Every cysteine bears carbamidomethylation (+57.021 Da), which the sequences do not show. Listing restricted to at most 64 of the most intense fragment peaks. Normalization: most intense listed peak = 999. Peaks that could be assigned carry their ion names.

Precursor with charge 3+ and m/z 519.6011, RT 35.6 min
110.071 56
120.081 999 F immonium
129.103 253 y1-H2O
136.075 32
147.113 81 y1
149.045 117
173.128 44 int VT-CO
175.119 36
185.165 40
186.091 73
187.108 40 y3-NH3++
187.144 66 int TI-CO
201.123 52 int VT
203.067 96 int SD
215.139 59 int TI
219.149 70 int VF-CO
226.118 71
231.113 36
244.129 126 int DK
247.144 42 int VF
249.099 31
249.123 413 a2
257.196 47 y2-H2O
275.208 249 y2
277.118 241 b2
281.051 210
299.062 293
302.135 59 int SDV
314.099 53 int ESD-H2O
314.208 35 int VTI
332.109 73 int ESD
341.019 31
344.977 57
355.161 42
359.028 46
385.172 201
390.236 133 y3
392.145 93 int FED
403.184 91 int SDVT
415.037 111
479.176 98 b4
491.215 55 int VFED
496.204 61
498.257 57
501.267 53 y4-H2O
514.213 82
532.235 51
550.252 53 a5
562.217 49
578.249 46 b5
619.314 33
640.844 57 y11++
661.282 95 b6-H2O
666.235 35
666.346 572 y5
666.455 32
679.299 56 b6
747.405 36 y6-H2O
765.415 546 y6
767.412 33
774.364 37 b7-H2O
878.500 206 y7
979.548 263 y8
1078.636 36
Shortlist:
- FESDVTIVFEDKK (99%)
Bond coverage: 9 of 12 | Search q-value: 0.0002 | Protein match: Phosphocarrier, HPr family (ANACAC_03720, B0MJA8) | Position in protein: 29-41 | Protein's organism: Anaerostipes caccae | Observed mass: 1555.781 Da | Residues the ladder does not order: F1-E2, S3-D4, F9-E10

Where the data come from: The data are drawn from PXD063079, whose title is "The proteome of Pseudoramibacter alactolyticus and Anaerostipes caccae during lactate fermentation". Species in the dataset: Anaerostipes caccae and Pseudoramibacter alactolyticus. Sample details: material: cells; time: mid-exponential phase. Digest: trypsin. Mass spectrometer Q Exactive, fragmentation HCD.